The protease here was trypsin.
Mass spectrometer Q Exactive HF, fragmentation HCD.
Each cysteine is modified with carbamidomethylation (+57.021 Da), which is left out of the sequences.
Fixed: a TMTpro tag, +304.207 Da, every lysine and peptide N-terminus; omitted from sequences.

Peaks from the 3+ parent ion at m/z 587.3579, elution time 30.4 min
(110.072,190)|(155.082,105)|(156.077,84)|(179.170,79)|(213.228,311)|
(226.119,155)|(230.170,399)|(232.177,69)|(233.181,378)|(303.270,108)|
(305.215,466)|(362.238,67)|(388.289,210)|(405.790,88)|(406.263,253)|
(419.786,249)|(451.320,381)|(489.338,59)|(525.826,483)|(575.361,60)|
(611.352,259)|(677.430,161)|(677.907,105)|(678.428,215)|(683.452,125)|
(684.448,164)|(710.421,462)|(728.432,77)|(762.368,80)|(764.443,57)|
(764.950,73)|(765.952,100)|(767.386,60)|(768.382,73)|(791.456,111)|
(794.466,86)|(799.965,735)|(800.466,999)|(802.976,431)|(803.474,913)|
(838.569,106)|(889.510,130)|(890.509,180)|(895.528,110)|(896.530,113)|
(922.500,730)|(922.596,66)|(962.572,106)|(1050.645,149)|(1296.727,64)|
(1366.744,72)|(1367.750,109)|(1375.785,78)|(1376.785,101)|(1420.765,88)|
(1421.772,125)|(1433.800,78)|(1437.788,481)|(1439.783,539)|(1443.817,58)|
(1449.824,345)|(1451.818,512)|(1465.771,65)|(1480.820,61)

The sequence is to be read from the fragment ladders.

The neutral mass calculated from the precursor m/z 587.3579 and charge 3+ is 1759.052 Da.

y fragments, read from the C-terminus, starting with one water and one proton (19.018):
y1 451.320: +432.302 = K(+304.21)
y2 611.352: +160.032 = C(+57.02)
y3 710.421: +99.069 = V
y5 922.500: +212.079 = possibly D + P
Interval from the last y ion to the full peptide (MH+): 837.56 = possibly K(+304.21) + T, after taking off the terminal +304.21

b ladder, read from the N-terminal end, beginning with a proton (1.007):
b1 406.263: +405.256 = T with the terminal +304.21
b2 838.569: +432.306 = K(+304.21)
b4 1050.645: +212.076 = possibly D + P
MH+ - H2O - last b ion: 691.40 = a gap of unknown composition

These singly charged ions give only part of the sequence: TK{212.076}VCK.

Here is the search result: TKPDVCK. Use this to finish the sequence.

The gap of 212.076 is PD, calculated 212.080.
The peptide's calculated mass is 1759.048 Da.

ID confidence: confident
Fragment assignments: 451.32 = y1; 611.35 = y2; 710.42 = y3; 922.50 = y5; 677.91 = y6++; 406.26 = b1; 838.57 = b2; 419.79 = b2++; 1050.65 = b4; 525.83 = b4++; 575.36 = b5++; 305.22 = whole tag